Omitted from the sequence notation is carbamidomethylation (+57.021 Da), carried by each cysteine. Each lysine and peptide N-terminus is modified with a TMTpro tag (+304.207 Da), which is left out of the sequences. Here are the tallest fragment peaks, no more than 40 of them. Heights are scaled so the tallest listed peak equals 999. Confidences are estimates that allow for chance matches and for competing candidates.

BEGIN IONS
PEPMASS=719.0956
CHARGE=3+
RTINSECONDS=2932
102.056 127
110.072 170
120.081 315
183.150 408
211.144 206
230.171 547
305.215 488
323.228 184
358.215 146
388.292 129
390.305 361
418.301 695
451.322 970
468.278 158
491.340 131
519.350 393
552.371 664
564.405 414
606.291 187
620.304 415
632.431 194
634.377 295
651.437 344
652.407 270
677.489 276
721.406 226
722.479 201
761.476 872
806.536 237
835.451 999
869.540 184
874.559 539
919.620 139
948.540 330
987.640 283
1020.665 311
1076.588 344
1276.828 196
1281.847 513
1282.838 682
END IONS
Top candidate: LSESNIQPIFAVTK - high, 99%
Chemical formula: C86[13C]14H165N19[15N]4O28
Calculated monoisotopic mass: 2154.2546 Da
Precursor mass error: +4.8 ppm
Share of listed intensity explained: 52%
Bond coverage: 11 of 13
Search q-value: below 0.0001
Measured neutral mass: 2154.265 Da
Order taken from the database: S2-E3, P8-I9
Matched peaks: b5 (835.451), y1 (451.322), b1 (418.301), y2 (552.371), intact tag (305.215), int. PI-CO (183.150), a1 (390.305), y3 (651.437), b7 (1076.588), b6 (948.540), Imm-F (120.081), b3 (634.377), y9-NH3^2+ (652.407), b4 (721.406), int. PI (211.144), y4 (722.479), y5 (869.540), int. PIF (358.215), Imm-E (102.056)
Another precursor seems to contribute: ITIEILK [z=2] - b2 (519.350), y2 (564.405), b3 (632.431), y3 (677.489), b4 (761.476), y4 (806.536), b5 (874.559), y5 (919.620), b6 (987.640), y6 (1020.665)

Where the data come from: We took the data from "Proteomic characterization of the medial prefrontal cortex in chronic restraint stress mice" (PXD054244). The specimen is from Mus musculus. Recorded for this sample: material: medial prefrontal cortex. Cleavage enzyme: trypsin. Acquired on Orbitrap Fusion Lumos.